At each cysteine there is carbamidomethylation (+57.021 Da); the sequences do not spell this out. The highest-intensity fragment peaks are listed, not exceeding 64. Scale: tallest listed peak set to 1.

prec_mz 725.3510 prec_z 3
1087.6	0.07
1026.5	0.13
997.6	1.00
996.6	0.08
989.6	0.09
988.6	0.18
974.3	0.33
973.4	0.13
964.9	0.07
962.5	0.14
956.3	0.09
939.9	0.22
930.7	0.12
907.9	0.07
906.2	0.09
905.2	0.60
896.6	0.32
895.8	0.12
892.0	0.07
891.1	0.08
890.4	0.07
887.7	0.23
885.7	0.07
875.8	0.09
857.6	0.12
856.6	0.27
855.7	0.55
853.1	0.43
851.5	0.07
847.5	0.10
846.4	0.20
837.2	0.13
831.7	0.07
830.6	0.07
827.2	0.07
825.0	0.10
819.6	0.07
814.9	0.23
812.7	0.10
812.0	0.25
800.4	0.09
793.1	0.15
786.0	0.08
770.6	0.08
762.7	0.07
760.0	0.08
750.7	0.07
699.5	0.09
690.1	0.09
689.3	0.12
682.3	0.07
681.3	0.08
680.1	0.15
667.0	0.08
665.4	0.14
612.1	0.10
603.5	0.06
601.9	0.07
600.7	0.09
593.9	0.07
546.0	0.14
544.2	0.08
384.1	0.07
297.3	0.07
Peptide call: DIAGIIKNDFLQQNGYSDY
Match confidence: confident, 99%
Competing matches: nothing close
Theoretical neutral mass: 2173.0328 Da
Mass error: -0.7 ppm
Explained intensity: 20%
Protein match: V-type proton ATPase catalytic subunit A (vma1, P31406)
Location: 518-536
Protein's organism: Schizosaccharomyces pombe
Measured neutral mass: 2173.031 Da
Order taken from the database: D1-I2, A3-I5, I6-L11, Q13-N14, G15-Y16, D18-Y19
Explained peaks: y14++ (853.1); y8+ (974.3); b17++ (939.9); y7+ (846.4); y17++ (973.4); b16++ (895.8); y7+ isotope (847.5); b11++ (600.7); y8-H2O+ (956.3); b14++ (786.0); y2+ (297.3); y3+ (384.1)

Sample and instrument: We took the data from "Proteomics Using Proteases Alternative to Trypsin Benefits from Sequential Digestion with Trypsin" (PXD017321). Sample organism: Schizosaccharomyces pombe OY26. Sample conditions: strain: oy26; material: whole cell lysate; extract: in-gel digest with AspN. Proteins were proteolysed with Asp-N. Acquisition: CID on LTQ Orbitrap Elite. Fragment masses are of low resolution, good to about 0.5 m/z.